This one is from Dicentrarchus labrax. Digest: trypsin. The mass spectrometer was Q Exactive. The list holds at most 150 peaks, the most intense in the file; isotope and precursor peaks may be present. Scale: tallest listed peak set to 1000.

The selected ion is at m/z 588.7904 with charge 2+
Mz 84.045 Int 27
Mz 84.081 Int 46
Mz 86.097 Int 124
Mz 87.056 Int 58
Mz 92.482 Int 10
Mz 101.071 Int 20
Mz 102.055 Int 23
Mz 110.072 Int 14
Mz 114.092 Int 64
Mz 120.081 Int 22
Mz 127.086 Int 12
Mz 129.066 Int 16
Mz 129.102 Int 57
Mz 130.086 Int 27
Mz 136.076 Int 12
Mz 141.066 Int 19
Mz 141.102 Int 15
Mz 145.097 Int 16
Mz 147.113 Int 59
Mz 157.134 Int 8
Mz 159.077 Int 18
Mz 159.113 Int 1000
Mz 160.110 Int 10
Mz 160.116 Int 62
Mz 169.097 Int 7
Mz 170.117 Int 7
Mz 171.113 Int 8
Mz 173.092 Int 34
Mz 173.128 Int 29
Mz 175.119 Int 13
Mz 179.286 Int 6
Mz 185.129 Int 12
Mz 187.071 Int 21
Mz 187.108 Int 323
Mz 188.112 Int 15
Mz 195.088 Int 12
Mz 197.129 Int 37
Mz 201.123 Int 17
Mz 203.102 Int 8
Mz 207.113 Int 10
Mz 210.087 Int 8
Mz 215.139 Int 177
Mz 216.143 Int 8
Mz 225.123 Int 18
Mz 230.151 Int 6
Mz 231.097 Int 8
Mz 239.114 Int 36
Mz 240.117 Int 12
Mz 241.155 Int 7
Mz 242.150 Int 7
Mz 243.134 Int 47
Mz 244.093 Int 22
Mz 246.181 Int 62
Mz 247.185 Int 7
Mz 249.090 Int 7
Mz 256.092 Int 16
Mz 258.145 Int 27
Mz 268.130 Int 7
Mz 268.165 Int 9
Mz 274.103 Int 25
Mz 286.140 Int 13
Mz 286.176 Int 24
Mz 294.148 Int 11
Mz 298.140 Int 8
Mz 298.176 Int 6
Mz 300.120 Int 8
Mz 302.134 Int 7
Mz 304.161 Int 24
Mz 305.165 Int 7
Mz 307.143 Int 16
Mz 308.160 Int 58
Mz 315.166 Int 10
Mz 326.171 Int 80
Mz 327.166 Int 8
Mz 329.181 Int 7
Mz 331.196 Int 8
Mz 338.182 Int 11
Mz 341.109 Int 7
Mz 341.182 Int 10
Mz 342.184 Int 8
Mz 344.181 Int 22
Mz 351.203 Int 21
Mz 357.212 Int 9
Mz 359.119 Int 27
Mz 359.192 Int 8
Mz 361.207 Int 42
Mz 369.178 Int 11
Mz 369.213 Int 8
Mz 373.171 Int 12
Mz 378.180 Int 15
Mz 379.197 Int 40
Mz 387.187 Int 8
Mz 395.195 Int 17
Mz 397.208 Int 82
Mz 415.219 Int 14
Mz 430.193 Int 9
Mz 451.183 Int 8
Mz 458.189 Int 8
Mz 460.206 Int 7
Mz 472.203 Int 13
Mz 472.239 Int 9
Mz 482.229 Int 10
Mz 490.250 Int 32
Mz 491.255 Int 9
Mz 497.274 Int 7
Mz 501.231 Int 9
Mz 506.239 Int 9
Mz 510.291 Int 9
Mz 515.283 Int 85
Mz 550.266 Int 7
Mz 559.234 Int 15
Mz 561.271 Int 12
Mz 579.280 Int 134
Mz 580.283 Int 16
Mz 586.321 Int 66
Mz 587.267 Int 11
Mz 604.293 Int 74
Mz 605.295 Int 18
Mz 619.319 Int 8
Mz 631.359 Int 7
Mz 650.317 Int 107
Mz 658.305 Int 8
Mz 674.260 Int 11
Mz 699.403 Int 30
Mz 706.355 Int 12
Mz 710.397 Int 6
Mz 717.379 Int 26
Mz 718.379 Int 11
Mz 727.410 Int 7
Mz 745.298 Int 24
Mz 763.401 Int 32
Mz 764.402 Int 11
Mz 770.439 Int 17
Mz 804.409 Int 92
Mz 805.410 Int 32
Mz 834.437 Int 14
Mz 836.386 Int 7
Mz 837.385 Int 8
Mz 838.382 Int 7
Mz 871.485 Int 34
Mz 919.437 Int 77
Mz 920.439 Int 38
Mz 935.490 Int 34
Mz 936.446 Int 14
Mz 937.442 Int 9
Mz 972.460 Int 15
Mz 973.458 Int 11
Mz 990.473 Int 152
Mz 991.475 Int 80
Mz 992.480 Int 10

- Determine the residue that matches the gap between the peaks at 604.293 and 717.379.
  Difference 113.086, in line with leucine or isoleucine (L/I) (residue mass 113.084).

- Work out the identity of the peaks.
  y1 147.113; y2 246.181; y3 361.207; y4 490.250; y5 604.293; y6 717.379; y6^2 359.192; y7 804.409; y8 919.437; y9 990.473; b2 187.108; b3 258.145; b4 373.171; b5 460.206; y1-H2O 129.102; y1-NH3 130.086; y3-NH3 344.181; y4-H2O 472.239; y9-H2O 972.460; b2-H2O 169.097; a2 159.113; a3 230.151; internal AD-CO 159.077; internal VA 171.113; internal SL-CO 173.128; internal AD 187.071; internal SL 201.123; internal NE 244.093; internal ADS-H2O 256.092; internal ADS 274.103; internal VAD 286.140; internal SLN 315.166; internal NED-H2O 341.109; internal NED 359.119; internal ADSL 387.187; internal DSLN 430.193; internal NEDV 458.189; internal LNED 472.203; imm(E-H2O) 84.045; imm(K-NH3) 84.081; imm(L/I) 86.097; imm(N) 87.056; imm(E) 102.055; a2 13C 160.116; b2 13C 188.112; y2 13C 247.185; y4 13C 491.255; y5 13C 605.295; y6 13C 718.379; y7 13C 805.410; y8 13C 920.439; y9-H2O 13C 973.458; y9 13C 991.475; y9 13C2 992.480

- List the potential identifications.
  SVADSLNEDVK
Est. probability: 0.99
Probable co-eluting peptide: EITALAPSTM[+15.9949]K (2+), giving b2 243.134; y2 294.148; y3 395.195; b4 415.219; y4 482.229; y5 579.280; y6 650.317; y7 763.401; y8 834.437; y9 935.490